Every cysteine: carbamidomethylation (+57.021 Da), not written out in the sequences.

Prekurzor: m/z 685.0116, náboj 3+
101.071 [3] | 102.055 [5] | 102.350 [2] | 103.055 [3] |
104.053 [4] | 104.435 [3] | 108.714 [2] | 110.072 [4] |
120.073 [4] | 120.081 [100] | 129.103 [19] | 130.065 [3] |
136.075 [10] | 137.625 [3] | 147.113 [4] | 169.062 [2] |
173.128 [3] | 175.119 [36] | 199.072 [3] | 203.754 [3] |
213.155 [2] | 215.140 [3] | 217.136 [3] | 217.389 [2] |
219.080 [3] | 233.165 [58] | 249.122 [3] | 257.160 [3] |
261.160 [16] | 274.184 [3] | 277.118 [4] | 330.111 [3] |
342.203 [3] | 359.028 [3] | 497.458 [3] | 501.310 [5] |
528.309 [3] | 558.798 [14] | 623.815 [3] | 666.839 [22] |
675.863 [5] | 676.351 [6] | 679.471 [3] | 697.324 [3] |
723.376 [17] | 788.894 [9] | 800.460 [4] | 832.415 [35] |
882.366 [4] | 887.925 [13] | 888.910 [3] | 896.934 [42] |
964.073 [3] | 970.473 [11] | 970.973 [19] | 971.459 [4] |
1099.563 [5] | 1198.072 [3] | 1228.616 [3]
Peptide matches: {"LFESMLSECRDAIQVVR": "99%"}
Formula: C87H145N25O28S2
Calculated mass: 2052.0132 Da
Precursor mass error: -0.1 ppm
Matched intensity: 77%
From protein: Signal recognition particle subunit SRP68 (SRP68, Q9UHB9)
Species: Homo sapiens
Observed mass: 2052.013 Da
Order taken from the database: S7-E8, C9-R10, D11-I13, Q14-V15
Assigned peaks:
| m/z | ion |
|---|---|
| 175.12 | y1 |
| 274.18 | y2 |
| 501.31 | y4 |
| 800.46 | y7 |
| 558.80 | y9++ |
| 666.84 | y11++ |
| 723.38 | y12++ |
| 788.89 | y13++ |
| 832.42 | y14++ |
| 896.93 | y15++ |
| 970.47 | y16++ |
| 261.16 | b2 |
| 257.16 | y2-NH3 |
| 1099.56 | y9-NH3 |
| 1228.62 | y10-NH3 |
| 887.93 | y15-H2O++ |
| 233.17 | a2 |
| 219.08 | int. SM |
| 249.12 | int. FE-CO |
| 277.12 | int. FE |
| 101.07 | immonium Q |
| 102.06 | immonium E |
| 104.05 | immonium M |
| 120.08 | immonium F |
| 970.97 | y16++ isotope |

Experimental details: Origin (species): Homo sapiens. Sample conditions: material: fibroblast cells; treatment: interleukin 1-beta; extract: nuclear protein fraction; method: data-dependent LC-MS/MS, Q Exactive, label-free. Digestion was done with trypsin. The method of fragmentation was HCD.